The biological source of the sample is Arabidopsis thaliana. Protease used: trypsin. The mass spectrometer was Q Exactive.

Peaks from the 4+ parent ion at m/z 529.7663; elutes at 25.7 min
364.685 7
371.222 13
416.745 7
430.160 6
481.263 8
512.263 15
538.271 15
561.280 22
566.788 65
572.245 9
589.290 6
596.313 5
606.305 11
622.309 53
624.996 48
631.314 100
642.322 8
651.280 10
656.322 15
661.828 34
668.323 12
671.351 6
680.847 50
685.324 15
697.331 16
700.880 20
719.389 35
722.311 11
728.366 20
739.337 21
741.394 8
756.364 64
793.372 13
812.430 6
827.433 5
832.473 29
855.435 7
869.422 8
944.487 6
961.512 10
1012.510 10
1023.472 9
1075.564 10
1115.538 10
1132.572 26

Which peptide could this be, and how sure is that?
NEGRDLAVEGNEIIREACK
Estimated confidence: confident, 99%
Alternatives: nothing close

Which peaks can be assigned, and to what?
631.31 -> y11^2, 566.79 -> y10^2, 756.36 -> b7, 622.31 -> y11-18^2, 680.85 -> y12^2, 625.00 -> y17^3, 719.39 -> y6, 832.47 -> y7, 1132.57 -> y10, 739.34 -> b7-17, 728.37 -> a7, 685.32 -> b6, 606.31 -> y5, 961.51 -> y8, 1115.54 -> y10-17, 1075.56 -> y9, 572.25 -> b5, 1023.47 -> b10-18, 481.26 -> y8^2, 855.44 -> b8, 416.75 -> y7^2, 944.49 -> y8-17, 430.16 -> internal-EGNE

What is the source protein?
Ribulose bisphosphate carboxylase large chain (rbcL, O03042), residues 432 to 450.

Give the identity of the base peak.
m/z 631.314 is identified as y11^2, representing the last 11 residues (EGNEIIREACK), charge 2+.

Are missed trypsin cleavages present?
2 (after R4 and R15).

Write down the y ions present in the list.
y5, y6, y7, y8, y9, y10, y11, y12 and y17.